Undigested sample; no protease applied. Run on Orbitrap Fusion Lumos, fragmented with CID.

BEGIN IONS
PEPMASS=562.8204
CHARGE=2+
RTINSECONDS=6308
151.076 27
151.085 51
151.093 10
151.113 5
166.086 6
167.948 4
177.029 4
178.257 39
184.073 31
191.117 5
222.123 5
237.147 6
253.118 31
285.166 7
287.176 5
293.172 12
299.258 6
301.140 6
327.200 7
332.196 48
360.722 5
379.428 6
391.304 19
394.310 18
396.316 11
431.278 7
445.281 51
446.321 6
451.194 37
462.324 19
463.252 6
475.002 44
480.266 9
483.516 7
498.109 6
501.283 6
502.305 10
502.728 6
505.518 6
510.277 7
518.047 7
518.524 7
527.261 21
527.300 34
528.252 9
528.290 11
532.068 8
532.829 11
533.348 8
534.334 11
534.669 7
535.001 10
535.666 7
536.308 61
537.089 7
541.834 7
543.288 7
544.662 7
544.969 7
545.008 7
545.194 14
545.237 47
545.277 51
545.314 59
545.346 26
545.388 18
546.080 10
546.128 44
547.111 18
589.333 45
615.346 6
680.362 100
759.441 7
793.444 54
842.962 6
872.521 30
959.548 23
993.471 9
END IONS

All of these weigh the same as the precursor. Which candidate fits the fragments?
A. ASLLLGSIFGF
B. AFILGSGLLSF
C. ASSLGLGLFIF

B, peptide AFILGSGLLSF. Matched b and y ions per candidate: 2 for A, 12 for B and 2 for C.

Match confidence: 0.99
Explained peaks: 680.362 y7, 536.308 y5, 793.444 y8, 445.281 b4, 332.196 b3, 589.333 b6, 253.118 y2, 872.521 b9, 959.548 b10, 502.305 b5, 759.441 b8, 166.086 y1, 191.117 a2